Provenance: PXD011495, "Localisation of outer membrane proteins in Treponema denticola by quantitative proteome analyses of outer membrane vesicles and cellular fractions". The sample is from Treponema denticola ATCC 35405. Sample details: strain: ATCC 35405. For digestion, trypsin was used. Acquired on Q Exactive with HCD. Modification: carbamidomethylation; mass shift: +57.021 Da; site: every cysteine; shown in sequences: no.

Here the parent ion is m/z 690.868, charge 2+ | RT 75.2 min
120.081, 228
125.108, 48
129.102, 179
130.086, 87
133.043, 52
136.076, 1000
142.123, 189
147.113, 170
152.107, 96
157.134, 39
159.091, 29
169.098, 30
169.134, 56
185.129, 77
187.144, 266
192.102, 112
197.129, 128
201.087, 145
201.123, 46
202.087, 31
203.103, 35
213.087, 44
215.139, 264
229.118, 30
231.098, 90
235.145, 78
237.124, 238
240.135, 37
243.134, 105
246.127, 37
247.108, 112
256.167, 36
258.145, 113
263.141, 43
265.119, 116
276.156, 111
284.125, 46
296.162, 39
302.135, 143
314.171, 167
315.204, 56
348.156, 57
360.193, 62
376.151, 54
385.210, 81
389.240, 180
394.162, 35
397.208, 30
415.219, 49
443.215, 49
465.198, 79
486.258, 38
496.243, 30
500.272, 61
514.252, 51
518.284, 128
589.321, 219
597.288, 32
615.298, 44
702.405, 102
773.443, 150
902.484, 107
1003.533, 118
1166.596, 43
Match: LTYTEAIAELEK, probability 99%
Molecular formula: C62H101N13O22; Intensity explained: 78%; Bonds covered: 10 of 11; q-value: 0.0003; Source protein: Asparagine--tRNA ligase (asnS, Q73P19); Species: Treponema denticola; Observed mass: 1379.721 Da; Order not fixed by the main ion series: L1-T2
Ion assignments: y1-H2O = 129.102 | y1-NH3 = 130.086 | Imm-Y = 136.076 | y1 = 147.113 | AI-CO internal = 157.134 | AI internal = 185.129 | a2 = 187.144 | b2-H2O = 197.129 | EA internal = 201.087 | TE-CO internal = 203.103 | TE-H2O internal = 213.087 | b2 = 215.139 | TE internal = 231.098 | TY-CO internal = 237.124 | EL internal = 243.134 | TY-H2O internal = 247.108 | AIA internal = 256.167 | y2-H2O = 258.145 | TY internal = 265.119 | y2 = 276.156 | TEA-H2O internal = 284.125 | EAI-H2O internal = 296.162 | TEA internal = 302.135 | EAI internal = 314.171 | b3-H2O = 360.193 | YTE-H2O internal = 376.151 | EAIA internal = 385.210 | y3 = 389.240 | YTE internal = 394.162 | TEAI internal = 415.219 | AELE internal = 443.215 | YTEA internal = 465.198 | y4-H2O = 500.272 | y4 = 518.284 | y5 = 589.321 | y6 = 702.405 | y7 = 773.443 | y8 = 902.484 | y9 = 1003.533 | y10 = 1166.596